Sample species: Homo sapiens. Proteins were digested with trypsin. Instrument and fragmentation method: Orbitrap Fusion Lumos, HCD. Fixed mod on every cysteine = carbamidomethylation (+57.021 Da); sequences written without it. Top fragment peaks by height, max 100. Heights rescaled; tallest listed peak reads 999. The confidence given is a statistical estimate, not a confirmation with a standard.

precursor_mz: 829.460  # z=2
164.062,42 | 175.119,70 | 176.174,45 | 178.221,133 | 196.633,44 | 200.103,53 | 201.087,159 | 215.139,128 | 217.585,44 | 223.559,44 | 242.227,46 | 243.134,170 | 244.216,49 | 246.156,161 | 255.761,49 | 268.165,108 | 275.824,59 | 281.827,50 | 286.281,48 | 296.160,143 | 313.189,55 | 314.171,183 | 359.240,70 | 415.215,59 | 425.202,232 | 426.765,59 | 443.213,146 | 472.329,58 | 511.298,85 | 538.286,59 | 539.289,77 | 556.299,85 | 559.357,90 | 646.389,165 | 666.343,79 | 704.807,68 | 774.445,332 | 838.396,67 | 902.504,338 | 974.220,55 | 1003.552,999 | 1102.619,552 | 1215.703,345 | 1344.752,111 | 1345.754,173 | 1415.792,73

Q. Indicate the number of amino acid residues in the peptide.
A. 15 residues long.

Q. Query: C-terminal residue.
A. Arginine, R.

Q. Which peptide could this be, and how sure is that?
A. ELAQ[Deamidated]LVTQQSSLIAR
Confidence: 99%
Also possible: none found

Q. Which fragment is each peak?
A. 175.119: y1, 201.087: int AQ[Deamidated], 215.139: a2, 243.134: b2, 246.156: y2, 296.160: b3-H2O, 314.171: b3, 359.240: y3, 415.215: a4, 425.202: b4-H2O, 443.213: b4, 472.329: y4, 538.286: b5-H2O, 556.299: b5, 559.357: y5, 646.389: y6, 774.445: y7, 902.504: y8, 1003.552: y9, 1102.619: y10, 1215.703: y11, 1344.752: y12, 1345.754: y12+i, 1415.792: y13

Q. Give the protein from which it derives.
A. Angiopoietin-related protein 6 (ANGPTL6, Q8NI99), residues 166 to 180.

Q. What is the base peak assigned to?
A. m/z 1003.552, ion y9, the last 9 residues (TQQSSLIAR), charge 1+.